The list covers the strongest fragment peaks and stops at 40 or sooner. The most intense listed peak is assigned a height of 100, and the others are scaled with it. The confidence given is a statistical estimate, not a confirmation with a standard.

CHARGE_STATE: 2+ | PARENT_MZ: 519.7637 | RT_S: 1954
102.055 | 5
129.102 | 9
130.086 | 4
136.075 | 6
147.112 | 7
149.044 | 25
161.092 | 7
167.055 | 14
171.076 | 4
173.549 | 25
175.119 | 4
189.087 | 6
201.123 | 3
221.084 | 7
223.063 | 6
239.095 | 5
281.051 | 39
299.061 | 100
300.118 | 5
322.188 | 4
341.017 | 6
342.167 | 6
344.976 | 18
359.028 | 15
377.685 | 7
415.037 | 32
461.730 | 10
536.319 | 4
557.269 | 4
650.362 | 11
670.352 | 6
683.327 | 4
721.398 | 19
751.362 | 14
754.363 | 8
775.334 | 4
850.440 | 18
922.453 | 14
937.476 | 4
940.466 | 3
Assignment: TSEANTLFR
How sure: secure
Molecular formula: C44H71N13O16
Monoisotopic mass: 1037.5142 Da
Precursor mass error: -1.3 ppm
Matched intensity: 18%
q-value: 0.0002
Neutral mass: 1037.513 Da
Stretches of unproven order: T6-L7
Labelled peaks: 175.119 y1+, 322.188 y2+, 536.319 y4+, 650.362 y5+, 721.398 y6+, 850.440 y7+, 937.476 y8+, 189.087 b2+, 171.076 b2-H2O+, 300.118 b3-H2O+, 161.092 a2+, 102.055 imm. E

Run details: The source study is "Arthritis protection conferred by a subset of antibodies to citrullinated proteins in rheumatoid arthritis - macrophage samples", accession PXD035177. Derived from Mus musculus. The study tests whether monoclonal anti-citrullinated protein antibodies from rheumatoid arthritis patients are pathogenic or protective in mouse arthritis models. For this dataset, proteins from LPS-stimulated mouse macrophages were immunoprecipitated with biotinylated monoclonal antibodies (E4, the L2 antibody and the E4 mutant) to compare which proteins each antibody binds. Recorded for this sample: material: macrophage protein extract; treatment: LPS stimulation overnight; dose: 500 ng/ml LPS; extract: immunoprecipitation with biotinylated monoclonal antibody. Protein cleavage by trypsin. Mass spectrometer Orbitrap Fusion Lumos, fragmentation HCD.